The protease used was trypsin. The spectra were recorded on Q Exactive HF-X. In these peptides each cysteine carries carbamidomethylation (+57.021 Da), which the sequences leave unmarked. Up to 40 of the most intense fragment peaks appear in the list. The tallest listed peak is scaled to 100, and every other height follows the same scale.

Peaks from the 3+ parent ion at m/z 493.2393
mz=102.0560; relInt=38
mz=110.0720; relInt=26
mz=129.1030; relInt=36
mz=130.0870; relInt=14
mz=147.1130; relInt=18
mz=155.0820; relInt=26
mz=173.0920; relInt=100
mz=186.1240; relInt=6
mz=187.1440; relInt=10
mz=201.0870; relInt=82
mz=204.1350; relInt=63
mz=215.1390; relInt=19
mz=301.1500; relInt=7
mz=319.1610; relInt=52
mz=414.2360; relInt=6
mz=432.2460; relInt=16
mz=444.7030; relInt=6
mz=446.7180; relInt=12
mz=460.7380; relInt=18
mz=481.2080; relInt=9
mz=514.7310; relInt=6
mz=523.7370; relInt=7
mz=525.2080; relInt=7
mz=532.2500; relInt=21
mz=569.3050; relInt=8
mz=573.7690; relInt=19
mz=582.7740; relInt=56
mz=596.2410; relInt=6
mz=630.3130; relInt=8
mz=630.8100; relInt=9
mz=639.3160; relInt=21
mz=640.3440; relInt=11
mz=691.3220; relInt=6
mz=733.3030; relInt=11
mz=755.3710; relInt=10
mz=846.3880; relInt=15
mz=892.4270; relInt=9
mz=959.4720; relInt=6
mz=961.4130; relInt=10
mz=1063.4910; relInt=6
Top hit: AEITGNHDAHLN(deam)GK
Match probability: 99%
Modifications: deamidation on N12
Calculated monoisotopic mass: 1476.6957 Da
Precursor error: +0.2 ppm
Explained intensity: 85%
Residues whose order the peaks leave open: A1-E2, G5-N6
Fragment ions: {"102.0560": "immonium E", "110.0720": "immonium H", "129.1030": "y1-H2O", "130.0870": "y1-NH3", "147.1130": "y1", "173.0920": "a2", "186.1240": "y2-H2O", "187.1440": "int IT-CO", "201.0870": "b2", "204.1350": "y2", "215.1390": "int IT", "301.1500": "y3-H2O", "319.1610": "y3", "414.2360": "y4-H2O", "432.2460": "y4", "446.7180": "y8++", "514.7310": "b10-H2O++", "523.7370": "b10++", "532.2500": "y10++", "569.3050": "y5", "573.7690": "y11-H2O++", "582.7740": "y11++", "630.3130": "y12-H2O++", "630.8100": "y12-H2O++ iso1", "639.3160": "y12++", "640.3440": "y6", "755.3710": "y7", "892.4270": "y8", "1063.4910": "y10"}